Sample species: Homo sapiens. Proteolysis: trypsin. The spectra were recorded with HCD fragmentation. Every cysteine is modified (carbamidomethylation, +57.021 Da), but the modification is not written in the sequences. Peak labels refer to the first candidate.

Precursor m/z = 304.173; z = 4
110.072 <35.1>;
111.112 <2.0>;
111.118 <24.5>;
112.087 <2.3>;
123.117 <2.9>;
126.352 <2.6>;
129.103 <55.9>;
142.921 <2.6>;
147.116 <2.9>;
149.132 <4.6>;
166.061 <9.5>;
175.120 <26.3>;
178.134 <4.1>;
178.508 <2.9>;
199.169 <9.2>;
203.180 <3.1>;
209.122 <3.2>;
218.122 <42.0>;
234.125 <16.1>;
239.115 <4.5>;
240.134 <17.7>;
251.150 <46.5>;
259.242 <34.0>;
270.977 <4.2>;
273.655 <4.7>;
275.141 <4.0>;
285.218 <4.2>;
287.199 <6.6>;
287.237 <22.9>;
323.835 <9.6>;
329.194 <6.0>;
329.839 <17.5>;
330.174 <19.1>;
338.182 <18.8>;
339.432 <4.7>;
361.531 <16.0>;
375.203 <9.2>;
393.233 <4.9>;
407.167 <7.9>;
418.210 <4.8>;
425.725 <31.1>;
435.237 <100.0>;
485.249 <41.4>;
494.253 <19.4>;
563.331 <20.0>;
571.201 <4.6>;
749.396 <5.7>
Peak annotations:
110.072	Imm-H
112.087	Imm-R-NH3
175.120	y1
218.122	y3^2
239.115	HT internal
251.150	IH internal
273.655	y4-NH3^2
329.839	y8^3
330.174	y8^3+i
338.182	y2
375.203	y6^2
418.210	y3-NH3
425.725	y7^2
435.237	y3
485.249	y8-H2O^2
494.253	y8^2
563.331	y4
749.396	y6
Interpretation: IIHTGEKPYR 50%; else ILHTGEKPYR 50%
The I/L forms fit the peaks equally well.
Precursor neutral mass: 1212.663 Da